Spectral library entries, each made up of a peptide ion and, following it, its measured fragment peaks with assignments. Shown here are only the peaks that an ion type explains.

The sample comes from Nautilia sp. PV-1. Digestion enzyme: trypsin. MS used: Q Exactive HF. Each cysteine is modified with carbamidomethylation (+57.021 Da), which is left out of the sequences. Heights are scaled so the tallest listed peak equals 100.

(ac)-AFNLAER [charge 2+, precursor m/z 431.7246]
120.081 | 61 [F immonium]
158.092 | 3 [y1-NH3]
173.092 | 3 [int AE-CO]
175.119 | 37 [y1]
185.128 | 3 [int LA]
200.139 | 5 [int NL-CO]
201.086 | 5 [int AE]
228.133 | 10 [int NL]
233.128 | 62 [a2]
243.112 | 9 [b2-H2O]
261.122 | 15 [b2]
262.118 | 9 [int FN]
287.133 | 4 [y2-NH3]
299.171 | 4 [int NLA]
304.160 | 5 [y2]
358.173 | 4 [y3-NH3]
375.165 | 11 [b3]
375.197 | 26 [y3]
488.247 | 3 [b4]
488.282 | 42 [y4]
585.297 | 31 [y5-NH3]
602.324 | 100 [y5]
732.361 | 5 [y6-NH3]
749.391 | 21 [y6]
Estimated confidence: fairly confident, 85%